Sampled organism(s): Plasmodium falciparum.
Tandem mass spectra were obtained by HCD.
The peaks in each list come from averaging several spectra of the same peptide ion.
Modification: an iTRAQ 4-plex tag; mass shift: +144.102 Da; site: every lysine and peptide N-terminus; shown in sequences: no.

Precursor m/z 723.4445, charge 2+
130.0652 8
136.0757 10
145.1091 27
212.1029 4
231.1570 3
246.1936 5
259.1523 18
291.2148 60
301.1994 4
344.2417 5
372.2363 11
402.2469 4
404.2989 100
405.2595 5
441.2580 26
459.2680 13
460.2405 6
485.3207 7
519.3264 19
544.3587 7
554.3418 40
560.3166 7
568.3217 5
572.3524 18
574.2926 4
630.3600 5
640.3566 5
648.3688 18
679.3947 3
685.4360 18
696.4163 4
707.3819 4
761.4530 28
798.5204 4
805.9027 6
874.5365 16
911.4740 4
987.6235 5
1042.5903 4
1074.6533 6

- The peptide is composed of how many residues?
  10 amino acid residues.

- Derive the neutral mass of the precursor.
  1444.874 Da = 2 × (m/z − 1.00728).

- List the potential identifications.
  NISLILEDLK
Estimated confidence: near certain
Lower-ranked matches: none in contention

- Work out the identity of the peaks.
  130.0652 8 none
136.0757 10 none
145.1091 27 whole tag
212.1029 4 none
231.1570 3 a1
246.1936 5 none
259.1523 18 b1
291.2148 60 y1
301.1994 4 none
344.2417 5 a2
372.2363 11 b2
402.2469 4 none
404.2989 100 y2
405.2595 5 none
441.2580 26 b3-18
459.2680 13 b3
460.2405 6 none
485.3207 7 none
519.3264 19 y3
544.3587 7 a4
554.3418 40 b4-18
560.3166 7 none
568.3217 5 none
572.3524 18 b4
574.2926 4 none
630.3600 5 y4-18
640.3566 5 none
648.3688 18 y4
679.3947 3 none
685.4360 18 b5
696.4163 4 none
707.3819 4 none
761.4530 28 y5
798.5204 4 b6
805.9027 6 none
874.5365 16 y6
911.4740 4 none
987.6235 5 y7
1042.5903 4 b8
1074.6533 6 y8

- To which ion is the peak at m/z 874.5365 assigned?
  For m/z 874.5365, the assignment is y6: the last 6 residues (ILEDLK), charge 1+.

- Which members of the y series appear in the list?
  y1, y2, y3, y4, y5, y6, y7 and y8.

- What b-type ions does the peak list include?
  b1, b2, b3, b4, b5, b6 and b8.